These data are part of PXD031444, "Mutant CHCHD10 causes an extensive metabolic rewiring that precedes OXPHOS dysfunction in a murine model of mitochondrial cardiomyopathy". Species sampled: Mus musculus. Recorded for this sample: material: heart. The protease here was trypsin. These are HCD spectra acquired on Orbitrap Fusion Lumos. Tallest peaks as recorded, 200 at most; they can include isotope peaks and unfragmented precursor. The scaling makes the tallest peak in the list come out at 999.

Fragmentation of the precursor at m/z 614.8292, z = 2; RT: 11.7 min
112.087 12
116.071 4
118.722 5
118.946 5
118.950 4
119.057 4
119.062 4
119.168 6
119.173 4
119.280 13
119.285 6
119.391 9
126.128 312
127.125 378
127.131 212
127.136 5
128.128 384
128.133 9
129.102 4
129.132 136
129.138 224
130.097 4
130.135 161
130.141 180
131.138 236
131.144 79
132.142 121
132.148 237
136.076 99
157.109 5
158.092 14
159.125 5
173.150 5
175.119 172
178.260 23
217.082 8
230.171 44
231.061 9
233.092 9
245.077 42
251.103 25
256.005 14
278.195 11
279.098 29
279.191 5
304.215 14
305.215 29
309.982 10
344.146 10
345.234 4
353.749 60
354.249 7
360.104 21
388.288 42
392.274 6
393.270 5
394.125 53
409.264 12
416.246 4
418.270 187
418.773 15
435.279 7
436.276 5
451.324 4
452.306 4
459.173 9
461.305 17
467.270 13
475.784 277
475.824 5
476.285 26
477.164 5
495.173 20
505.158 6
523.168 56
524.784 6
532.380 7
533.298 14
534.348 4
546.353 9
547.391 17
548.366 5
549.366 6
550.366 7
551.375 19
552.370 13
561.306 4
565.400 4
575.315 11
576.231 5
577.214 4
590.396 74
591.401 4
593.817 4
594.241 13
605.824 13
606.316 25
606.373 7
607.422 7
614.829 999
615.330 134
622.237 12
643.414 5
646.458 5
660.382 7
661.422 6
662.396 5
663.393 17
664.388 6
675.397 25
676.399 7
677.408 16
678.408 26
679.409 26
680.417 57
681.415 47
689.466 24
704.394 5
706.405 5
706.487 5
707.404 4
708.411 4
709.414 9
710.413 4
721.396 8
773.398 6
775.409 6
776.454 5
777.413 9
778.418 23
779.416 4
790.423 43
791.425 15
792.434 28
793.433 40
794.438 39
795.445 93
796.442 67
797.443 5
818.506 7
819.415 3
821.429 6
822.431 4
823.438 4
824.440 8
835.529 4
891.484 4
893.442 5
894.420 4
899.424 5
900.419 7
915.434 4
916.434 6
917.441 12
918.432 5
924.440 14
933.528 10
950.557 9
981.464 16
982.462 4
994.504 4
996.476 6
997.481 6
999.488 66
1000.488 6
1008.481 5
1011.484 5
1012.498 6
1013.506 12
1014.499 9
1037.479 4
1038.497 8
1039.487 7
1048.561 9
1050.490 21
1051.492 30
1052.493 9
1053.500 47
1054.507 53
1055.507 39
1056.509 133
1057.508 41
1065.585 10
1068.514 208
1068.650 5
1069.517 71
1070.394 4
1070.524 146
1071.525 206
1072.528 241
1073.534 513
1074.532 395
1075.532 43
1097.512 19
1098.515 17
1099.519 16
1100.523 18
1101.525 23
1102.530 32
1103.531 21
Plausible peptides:
  YDDEVK(tmtpro)R 98%
Modified residues: a TMTpro tag on K6 | Molecular formula: C47[13C]7H86N12[15N]2O18 | Theoretical neutral mass: 1227.6420 Da | Organism: Mus musculus
Fragment annotation:
immonium R-17 112.087
tag reporter 126.128
tag reporter 127.125
tag reporter 127.131
tag reporter 127.136
tag reporter 128.128
tag reporter 128.133
tag reporter 129.132
tag reporter 129.138
tag reporter 130.135
tag reporter 130.141
tag reporter 131.138
tag reporter 131.144
tag reporter 132.142
tag reporter 132.148
immonium Y 136.076
y1-18 157.109
y1-17 158.092
y1 175.119
a2 251.103
b2 279.098
intact tag 305.215
int. DEV 344.146
int. DDE 360.104
b3 394.125
y4-18(2+) 409.264
y4(2+) 418.270
y4(2+) 13C 418.773
int. DDEV 459.173
y5-17(2+) 467.270
y5(2+) 475.784
y5(2+) 13C 476.285
a4 495.173
b4-18 505.158
b4 523.168
y6-17(2+) 524.784
y6(2+) 533.298
y2-17 590.396
y2-17 13C 591.401
a5 594.241
parent-18(2+) 605.824
parent-17(2+) 606.316
y2 607.422
parent(2+) 614.829
parent(2+) 13C 615.330
b5 622.237
int. EVK(tmtpro)-18 643.414
int. EVK(tmtpro) 661.422
y3-17 689.466
y3 706.487
y4-17 818.506
y4 835.529
y5-17 933.528
y5 950.557
y6-17 1048.561
y6 1065.585